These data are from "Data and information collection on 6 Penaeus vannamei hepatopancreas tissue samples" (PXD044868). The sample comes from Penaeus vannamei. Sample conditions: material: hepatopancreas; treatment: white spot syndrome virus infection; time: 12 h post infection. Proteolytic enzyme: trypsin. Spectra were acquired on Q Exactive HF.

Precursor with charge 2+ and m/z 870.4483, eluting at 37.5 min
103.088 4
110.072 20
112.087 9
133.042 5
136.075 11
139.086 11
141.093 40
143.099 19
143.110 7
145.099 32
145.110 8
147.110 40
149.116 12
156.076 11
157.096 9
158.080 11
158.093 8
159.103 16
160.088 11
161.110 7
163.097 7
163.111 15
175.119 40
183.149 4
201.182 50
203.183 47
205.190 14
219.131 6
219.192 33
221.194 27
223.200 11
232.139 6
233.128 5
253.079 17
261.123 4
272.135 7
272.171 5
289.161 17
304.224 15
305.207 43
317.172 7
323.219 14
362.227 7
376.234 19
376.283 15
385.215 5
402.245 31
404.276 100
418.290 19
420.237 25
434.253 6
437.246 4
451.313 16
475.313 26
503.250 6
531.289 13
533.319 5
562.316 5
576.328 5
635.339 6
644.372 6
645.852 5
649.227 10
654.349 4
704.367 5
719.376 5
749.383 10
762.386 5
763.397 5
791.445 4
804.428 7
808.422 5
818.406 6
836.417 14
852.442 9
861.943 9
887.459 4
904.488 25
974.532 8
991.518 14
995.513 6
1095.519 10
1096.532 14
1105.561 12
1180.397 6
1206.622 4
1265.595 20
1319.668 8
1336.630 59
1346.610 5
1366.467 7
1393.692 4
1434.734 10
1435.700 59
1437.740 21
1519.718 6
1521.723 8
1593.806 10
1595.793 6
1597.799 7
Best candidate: [iTRAQ8plex]-VAC[Carbamidomethyl]NSPYIEIGGR
Posterior probability: 99%
Also possible: none
Mods: an iTRAQ 8-plex tag on the N-terminus and carbamidomethylation on C3 | Elemental formula: C68[13C]7H122N21[15N]O23S | Monoisotopic mass: 1738.8979 Da | Matched intensity: 36% | Bonds covered: 11 of 12 | From protein: Lectin D (C7M84_017068, A0A423SL56) | Protein's organism: Penaeus vannamei | Specificity: one end was not made by the enzyme
Peak annotations: {"112.087": "immonium R-NH3", "133.042": "immonium C(cam)", "136.075": "immonium Y", "158.093": "y1-NH3+", "175.119": "y1+", "232.139": "y2+", "272.135": "y3-NH3+", "289.161": "y3+", "376.283": "a1+", "385.215": "y4-NH3+", "402.245": "y4+", "404.276": "b1+", "475.313": "b2+", "503.250": "int(PYIE)", "531.289": "y5+", "635.339": "b3+", "644.372": "y6+", "749.383": "b4+", "808.422": "a5+", "818.406": "b5-H2O+", "836.417": "b5+", "861.943": "p-NH3++", "887.459": "y8-NH3+", "904.488": "y8+", "991.518": "y9+", "1096.532": "b7+", "1105.561": "y10+", "1265.595": "y11+", "1336.630": "y12+", "1434.734": "b10-NH3+"}